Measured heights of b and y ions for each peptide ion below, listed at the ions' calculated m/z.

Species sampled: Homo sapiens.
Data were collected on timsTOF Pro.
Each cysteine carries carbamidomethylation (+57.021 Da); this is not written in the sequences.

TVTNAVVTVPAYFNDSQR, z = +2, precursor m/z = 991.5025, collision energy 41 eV
302.1711 1 b3
303.1775 7 y2
390.2096 6 y3
416.2140 5 b4
487.2511 26 b5
505.2365 8 y4
586.3195 42 b6
619.2794 11 y5
685.3879 18 b7
766.3478 5 y6
786.4356 15 b8
885.5040 11 b9
929.4112 9 y7
982.5568 6 b10
1000.4483 7 y8
1097.5011 100 y9
1196.5695 18 y10
1216.6572 3 b12
1297.6172 31 y11
1363.7256 2 b13
1396.6855 24 y12
1495.7540 12 y13
1566.7911 8 y14
1592.7955 3 b15
1680.8340 1 y15

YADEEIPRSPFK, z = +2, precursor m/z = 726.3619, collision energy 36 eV
235.1077 83 b2
294.1812 28 y2
350.1347 59 b3
391.2340 23 y3
478.2660 64 y4
479.1772 38 b4
608.2198 24 b5
634.3671 60 y5
721.3039 94 b6
731.4199 100 y6
844.5040 51 y7
973.5466 32 y8
1061.4899 48 b9
1102.5891 54 y9
1217.6161 10 y10
1288.6532 98 y11
1305.6110 27 b11

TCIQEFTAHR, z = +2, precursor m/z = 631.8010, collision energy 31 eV
262.0856 89 b2
312.1779 13 y2
375.1697 60 b3
383.2150 44 y3
484.2627 34 y4
503.2282 38 b4
631.3311 83 y5
632.2708 89 b5
760.3737 100 y6
888.4323 72 y7
1001.5163 89 y8
1088.4829 28 b9

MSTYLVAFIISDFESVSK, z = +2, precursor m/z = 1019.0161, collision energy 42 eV
320.1275 32 b3
420.2453 42 y4
483.1908 73 b4
549.2878 56 y5
596.2748 54 b5
695.3433 96 b6
696.3563 20 y6
766.3804 39 b7
811.3832 52 y7
898.4152 27 y8
913.4488 20 b8
1011.4993 37 y9
1026.5328 100 b9
1124.5834 12 y10
1139.6169 50 b10
1226.6489 25 b11
1271.6517 64 y11
1342.6890 56 y12
1441.7573 62 y13
1488.7443 20 b13
1554.8414 36 y14

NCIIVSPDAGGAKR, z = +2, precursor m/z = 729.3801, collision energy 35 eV
275.0808 21 b2
388.1649 100 b3
501.2490 20 b4
600.3174 9 b5
771.4108 45 y8
858.4428 30 y9
957.5112 41 y10
1070.5953 36 y11
1183.6793 23 y12

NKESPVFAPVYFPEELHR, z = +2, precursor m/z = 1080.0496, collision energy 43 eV
655.3409 71 b6
780.3999 100 y6
1286.6528 22 y10
1357.6899 49 y11
1379.6995 22 b12
1504.7583 83 y12

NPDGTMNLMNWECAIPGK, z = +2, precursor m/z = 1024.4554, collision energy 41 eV
301.1870 100 y3
327.1299 32 b3
384.1514 58 b4
485.1991 31 b5
616.2396 30 b6
645.3389 47 y6
730.2825 52 b7
843.3665 25 b8
960.4608 38 y8
974.4070 18 b9
1074.5037 22 y9
1088.4500 19 b10
1205.5442 25 y10
1403.5719 47 b12
1432.6711 28 y12
1563.6025 43 b13
1634.6396 9 b14

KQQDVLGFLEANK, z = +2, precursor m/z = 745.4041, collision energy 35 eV
257.1608 100 b2
261.1557 28 y2
461.2354 77 y4
500.2463 61 b4
574.3195 29 y5
769.4203 43 b7
778.4094 25 y7
891.4935 32 y8
1105.5887 25 y10
1361.7059 28 y12

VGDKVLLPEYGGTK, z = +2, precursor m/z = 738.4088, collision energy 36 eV
248.1605 27 y2
305.1819 23 y3
362.2034 31 y4
400.2191 32 b4
499.2875 53 b5
525.2667 26 y5
612.3715 17 b6
654.3093 24 y6
725.4556 20 b7
751.3621 100 y7
864.4462 22 y8
951.5510 12 b9
977.5302 40 y9
1076.5986 23 y10
1171.6357 17 b11
1204.6936 13 y11
1228.6572 9 b12

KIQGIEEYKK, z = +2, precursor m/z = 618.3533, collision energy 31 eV
567.3137 26 y4
866.4618 25 y7
961.4989 100 b8
994.5204 21 y8
1107.6045 32 y9

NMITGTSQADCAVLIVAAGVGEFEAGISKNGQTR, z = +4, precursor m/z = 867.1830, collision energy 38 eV
246.0907 43 b2
359.1747 100 b3
460.2224 56 b4
461.2467 68 y4
618.2916 65 b6
896.4528 22 y18++
904.4193 29 b9
1019.4462 9 b10
1031.5592 32 y10
1250.5140 31 b12
1349.5824 37 b13
1462.6665 10 b14
1503.7511 20 y30++
1531.7498 31 b31++

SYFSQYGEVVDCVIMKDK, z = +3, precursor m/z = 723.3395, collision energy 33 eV
251.1026 100 b2
390.2347 47 y3
447.2328 28 y7++
521.2752 29 y4
554.2805 53 y9++
634.3593 46 y5
733.4277 66 y6
778.3784 93 y13++
885.9237 42 y15++
959.4579 66 y16++